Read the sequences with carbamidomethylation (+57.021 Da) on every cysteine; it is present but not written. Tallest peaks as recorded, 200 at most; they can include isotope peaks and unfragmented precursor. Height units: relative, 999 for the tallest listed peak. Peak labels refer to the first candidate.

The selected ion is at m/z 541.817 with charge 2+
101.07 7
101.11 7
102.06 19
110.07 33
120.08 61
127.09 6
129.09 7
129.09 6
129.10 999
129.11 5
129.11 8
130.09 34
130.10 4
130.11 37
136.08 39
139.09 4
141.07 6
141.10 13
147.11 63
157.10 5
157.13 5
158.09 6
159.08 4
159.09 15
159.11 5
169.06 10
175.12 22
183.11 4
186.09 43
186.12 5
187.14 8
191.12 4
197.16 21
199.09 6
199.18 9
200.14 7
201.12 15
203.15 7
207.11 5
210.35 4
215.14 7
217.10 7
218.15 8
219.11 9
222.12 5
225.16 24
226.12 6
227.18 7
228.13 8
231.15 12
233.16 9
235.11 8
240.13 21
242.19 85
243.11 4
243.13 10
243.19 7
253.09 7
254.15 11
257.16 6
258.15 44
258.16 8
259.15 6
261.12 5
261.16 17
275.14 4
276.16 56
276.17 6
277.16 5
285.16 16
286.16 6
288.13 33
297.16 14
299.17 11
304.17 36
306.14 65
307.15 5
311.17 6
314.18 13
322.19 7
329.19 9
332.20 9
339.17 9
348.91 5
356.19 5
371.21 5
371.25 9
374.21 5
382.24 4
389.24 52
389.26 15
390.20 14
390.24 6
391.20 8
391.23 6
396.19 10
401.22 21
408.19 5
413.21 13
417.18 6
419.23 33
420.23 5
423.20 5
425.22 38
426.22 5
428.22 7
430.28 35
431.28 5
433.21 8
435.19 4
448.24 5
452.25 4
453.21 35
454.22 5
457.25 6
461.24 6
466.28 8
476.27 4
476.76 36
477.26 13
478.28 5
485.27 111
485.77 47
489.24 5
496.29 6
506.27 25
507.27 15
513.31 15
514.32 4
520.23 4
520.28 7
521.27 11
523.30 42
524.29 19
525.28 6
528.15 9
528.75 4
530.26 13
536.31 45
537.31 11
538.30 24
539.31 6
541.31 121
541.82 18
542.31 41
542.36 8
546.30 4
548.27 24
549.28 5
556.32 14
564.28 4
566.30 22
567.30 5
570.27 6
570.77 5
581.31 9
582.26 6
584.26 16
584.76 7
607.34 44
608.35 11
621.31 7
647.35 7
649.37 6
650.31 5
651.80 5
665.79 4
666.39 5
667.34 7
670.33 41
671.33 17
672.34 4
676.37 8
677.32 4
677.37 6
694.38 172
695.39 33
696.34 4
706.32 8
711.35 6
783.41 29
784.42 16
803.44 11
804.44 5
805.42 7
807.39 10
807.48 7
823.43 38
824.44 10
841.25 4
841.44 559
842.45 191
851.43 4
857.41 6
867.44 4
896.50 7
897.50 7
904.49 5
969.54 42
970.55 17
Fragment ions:
| m/z | ion |
|---|---|
| 147.11 | y1 +K |
| 276.16 | y2 +E |
| 389.24 | y3 +L |
| 536.31 | y4 +F |
| 607.34 | y5 +A |
| 694.38 | y6 +S |
| 841.44 | y7 +F |
| 969.54 | y8 +K |
| 485.27 | y8^2 |
| 242.19 | b2 +LK |
| 389.26 | b3 +F |
| 807.48 | b7 |
| 129.10 | y1-H2O |
| 130.09 | y1-NH3 |
| 258.15 | y2-H2O |
| 823.43 | y7-H2O |
| 476.27 | y8-H2O^2 |
| 476.76 | y8-NH3^2 |
| 225.16 | b2-NH3 |
| 371.25 | b3-H2O |
| 141.07 | SA-H2O internal |
| 159.08 | SA internal |
| 191.12 | AF-CO internal |
| 207.11 | FS-CO internal |
| 215.14 | LE-CO internal |
| 217.10 | FS-H2O internal |
| 219.11 | AF internal |
| 233.16 | FL-CO internal |
| 235.11 | FS internal |
| 243.13 | LE internal |
| 261.16 | FL internal |
| 276.17 | KF internal |
| 288.13 | FSA-H2O internal |
| 306.14 | FSA internal |
| 332.20 | AFL internal |
| 390.20 | FLE internal |
| 419.23 | SAFL internal |
| 453.21 | FSAF internal |
| 461.24 | AFLE internal |
| 101.11 | Imm-K |
| 102.06 | Imm-E |
| 120.08 | Imm-F |
| 243.19 | b2 M+1 |
| 259.15 | y2-H2O M+1 |
| 277.16 | y2 M+1 |
| 307.15 | FSA internal M+1 |
| 390.24 | y3 M+1 |
| 420.23 | SAFL internal M+1 |
| 454.22 | FSAF internal M+1 |
| 477.26 | y8-NH3^2 M+1 |
| 485.77 | y8^2 M+1 |
| 537.31 | y4 M+1 |
| 608.35 | y5 M+1 |
| 824.44 | y7-H2O M+1 |
| 842.45 | y7 M+1 |
| 970.55 | y8 M+1 |
Possible peptides:
- LKFSAFLEK (prob. 99%)
Elemental formula: C53H83N11O13
Explained intensity: 66%
Backbone bonds with an ion: 8 of 8
Taxon: Homo sapiens
Observed mass: 1081.619 Da
Residues the ladder does not order: none

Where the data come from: Biological source: Homo sapiens. Experimental condition: material: right atrium biopsy; clinical group: mitral valve regurgitation; fraction: 6. Protease for the digest: trypsin. Spectra from Q Exactive, fragmentation method HCD.